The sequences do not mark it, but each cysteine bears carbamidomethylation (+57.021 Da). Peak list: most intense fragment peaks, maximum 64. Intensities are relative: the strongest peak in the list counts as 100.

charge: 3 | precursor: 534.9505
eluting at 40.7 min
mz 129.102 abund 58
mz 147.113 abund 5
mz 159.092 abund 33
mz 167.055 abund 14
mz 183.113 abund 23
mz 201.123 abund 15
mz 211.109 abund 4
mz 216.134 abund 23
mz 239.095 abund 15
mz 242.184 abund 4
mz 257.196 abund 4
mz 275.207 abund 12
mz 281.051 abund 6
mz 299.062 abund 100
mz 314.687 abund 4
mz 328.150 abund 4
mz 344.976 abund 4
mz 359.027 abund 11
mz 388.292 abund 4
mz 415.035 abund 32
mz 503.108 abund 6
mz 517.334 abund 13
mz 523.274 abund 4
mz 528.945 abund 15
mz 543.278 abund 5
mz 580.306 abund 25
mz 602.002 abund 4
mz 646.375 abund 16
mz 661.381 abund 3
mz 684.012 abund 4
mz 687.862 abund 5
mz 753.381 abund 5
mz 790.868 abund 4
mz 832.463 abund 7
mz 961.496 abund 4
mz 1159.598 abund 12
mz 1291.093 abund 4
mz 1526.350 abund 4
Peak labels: 147.113 y1; 275.207 y2; 388.292 y3; 517.334 y4; 646.375 y5; 832.463 y6; 961.496 y7; 1159.598 y9; 580.306 y9++; 687.862 y11++; 129.102 y1-H2O; 257.196 y2-H2O; 314.687 y5-H2O++; 211.109 b2-H2O; 753.381 b7-H2O; 201.123 a2; 528.945 prec-H2O+++; 328.150 internal-PTE; 159.092 imm. W
Interpretation: EVSKPTEWEEIKK (99%)
PTMs: none
Formula: C72H115N17O24
Calculated mass: 1601.8301 Da
Share of listed intensity explained: 47%
Bonds covered: 9 of 12
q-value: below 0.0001

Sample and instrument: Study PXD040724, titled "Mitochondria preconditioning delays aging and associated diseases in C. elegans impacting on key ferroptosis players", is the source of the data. Source species: Caenorhabditis elegans. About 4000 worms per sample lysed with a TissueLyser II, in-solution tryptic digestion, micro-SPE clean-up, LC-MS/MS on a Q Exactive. Sample conditions: material: whole worms; extract: tryptic digest of worm lysate. Protease used: trypsin. The instrument was Q Exactive.